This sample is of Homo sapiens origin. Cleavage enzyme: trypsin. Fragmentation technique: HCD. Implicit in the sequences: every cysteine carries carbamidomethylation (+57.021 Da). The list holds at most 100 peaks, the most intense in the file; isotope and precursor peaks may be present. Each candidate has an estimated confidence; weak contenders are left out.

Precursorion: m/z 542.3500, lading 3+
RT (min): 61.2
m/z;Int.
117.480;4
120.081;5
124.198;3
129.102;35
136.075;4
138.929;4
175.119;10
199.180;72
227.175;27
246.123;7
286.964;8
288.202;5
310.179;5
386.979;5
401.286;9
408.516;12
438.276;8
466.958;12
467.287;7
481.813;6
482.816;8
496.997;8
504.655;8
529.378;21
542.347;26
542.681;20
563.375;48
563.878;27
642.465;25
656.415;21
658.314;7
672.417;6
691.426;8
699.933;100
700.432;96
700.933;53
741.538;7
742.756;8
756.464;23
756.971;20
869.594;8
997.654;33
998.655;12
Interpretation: LLSWKQQVLKLLR
Match probability: 90%
Alternative assignments: none close
Mods: none
Elemental formula: C77H133N21O17
Monoisotopic mass: 1624.0188 Da
Error: +5.7 ppm
Cleavages seen: 12 of 12
From protein: Protein Smaug homolog 2 (SAMD4B, Q5PRF9)
Residues the ladder does not order: none
Interpreted peaks: 699.933 y11 2+, 700.432 y11 2+ isotope, 199.180 a2, 700.933 y11 2+ 2nd isotope, 563.375 y9 2+, 997.654 y8, 227.175 b2, 563.878 y9 2+ isotope, 542.347 p 3+, 642.465 y5, 656.415 y10 2+, 529.378 y4, 542.681 p 3+ isotope, 466.958 y11 3+, 998.655 y8 isotope, 175.119 y1, 401.286 y3, 504.655 y12 3+, 691.426 y11-NH3 2+, 869.594 y7, 741.538 y6, 288.202 y2